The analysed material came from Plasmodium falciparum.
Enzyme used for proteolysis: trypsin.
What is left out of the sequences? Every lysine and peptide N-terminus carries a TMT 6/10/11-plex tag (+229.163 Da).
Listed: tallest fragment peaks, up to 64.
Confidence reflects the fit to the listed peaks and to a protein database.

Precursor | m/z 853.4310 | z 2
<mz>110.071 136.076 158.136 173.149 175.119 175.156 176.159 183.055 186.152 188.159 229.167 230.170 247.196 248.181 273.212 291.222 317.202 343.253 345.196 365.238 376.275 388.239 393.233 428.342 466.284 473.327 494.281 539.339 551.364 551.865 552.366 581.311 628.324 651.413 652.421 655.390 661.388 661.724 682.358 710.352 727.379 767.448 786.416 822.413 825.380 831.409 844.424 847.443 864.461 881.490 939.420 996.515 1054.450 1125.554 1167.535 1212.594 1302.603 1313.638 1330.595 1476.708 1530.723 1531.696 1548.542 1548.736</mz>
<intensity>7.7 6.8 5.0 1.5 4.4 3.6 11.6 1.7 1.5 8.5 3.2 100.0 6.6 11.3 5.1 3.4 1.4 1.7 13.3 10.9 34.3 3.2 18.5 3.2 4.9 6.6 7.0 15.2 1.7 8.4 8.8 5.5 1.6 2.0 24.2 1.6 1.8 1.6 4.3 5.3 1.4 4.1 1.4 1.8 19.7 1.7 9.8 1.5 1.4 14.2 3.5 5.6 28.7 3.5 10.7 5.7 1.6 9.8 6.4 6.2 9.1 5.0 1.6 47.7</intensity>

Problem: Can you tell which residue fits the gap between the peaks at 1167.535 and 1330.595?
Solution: With a residue mass of 163.063, tyrosine (Y) matches the gap of 163.060.

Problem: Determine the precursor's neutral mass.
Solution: From (m/z − 1.00728) × 2 we get 1704.847 Da.

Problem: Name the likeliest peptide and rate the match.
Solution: YTSEDNDLYK
Estimated confidence: probable

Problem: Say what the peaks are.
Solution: {"whole tag": 230.170, "y_1+": 376.275, "b_7+": 1054.450, "y_3+": 652.421, "b_5+": 825.380, "b_1+": 393.233, "y_2+": 539.339, "y_5+": 881.490, "a_1+": 365.238, "b_8+": 1167.535, "y_9+": 1313.638, "prec-H2O++": 844.424, "b_2+": 494.281, "imm. Y": 136.076, "b_9+": 1330.595, "y_8+": 1212.594, "y_6+": 996.515, "b_3+": 581.311, "b_4+": 710.352, "a_2+": 466.284, "a_4+": 682.358, "y_4+": 767.448, "y_7+": 1125.554, "b_6+": 939.420, "a_9+": 1302.603, "y_5-NH3+": 864.461}

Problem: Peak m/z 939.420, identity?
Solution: The ion at m/z 939.420 is b_6+, corresponding to the first 6 residues (YTSEDN), charge 1+.

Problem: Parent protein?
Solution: Protein disulfide-isomerase (PDI, Q9GRI2), residues 165 to 174.

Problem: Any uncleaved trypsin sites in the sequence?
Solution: Missed sites: 0.